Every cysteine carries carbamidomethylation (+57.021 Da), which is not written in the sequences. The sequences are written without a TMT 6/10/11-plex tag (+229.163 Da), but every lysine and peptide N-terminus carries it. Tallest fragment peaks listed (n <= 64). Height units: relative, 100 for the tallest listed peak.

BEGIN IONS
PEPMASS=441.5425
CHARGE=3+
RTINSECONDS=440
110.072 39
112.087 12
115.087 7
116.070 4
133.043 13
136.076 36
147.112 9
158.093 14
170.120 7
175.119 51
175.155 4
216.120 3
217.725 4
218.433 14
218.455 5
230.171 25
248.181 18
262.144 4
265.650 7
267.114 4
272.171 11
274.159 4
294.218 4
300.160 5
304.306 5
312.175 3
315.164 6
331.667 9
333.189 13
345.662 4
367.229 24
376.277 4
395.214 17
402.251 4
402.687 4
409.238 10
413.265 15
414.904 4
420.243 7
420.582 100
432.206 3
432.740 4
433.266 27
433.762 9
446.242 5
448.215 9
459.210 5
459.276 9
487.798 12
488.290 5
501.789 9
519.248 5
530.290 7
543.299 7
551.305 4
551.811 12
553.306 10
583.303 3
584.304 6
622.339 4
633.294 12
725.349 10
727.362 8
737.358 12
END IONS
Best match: HYCNADTGR
Estimated confidence: 99%
PTMs: only the fixed ones; Elemental formula: C51[13C]4H84N17[15N]O18S; Mass error: +1.5 ppm; Intensity explained: 38%; Cleavages seen: 7 of 8; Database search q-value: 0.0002; From protein: Kinetochore associated 1 (Kntc1, A0A8I6G9X6); Residues whose order the peaks leave open: T7-G8
Annotated peaks: imm. H (110.072), imm. R-NH3 (112.087), imm. C(cam) (133.043), imm. Y (136.076), y1-NH3 (158.093), y1 (175.119), cleaved tag (230.171), b2(2+) (265.650), y3 (333.189), b3(2+) (345.662), b1 (367.229), b4(2+) (402.687), y4 (448.215), y5 (519.248), b2 (530.290), y6 (633.294)

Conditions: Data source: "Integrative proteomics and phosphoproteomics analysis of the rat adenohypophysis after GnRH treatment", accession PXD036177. In terms of species, the sample is from Rattus norvegicus. Sample conditions: material: adenohypophysis; multiplexed conditions: negative control and GnRH (gonadorelin) treated. Digested with trypsin. Acquired on Q Exactive HF with HCD.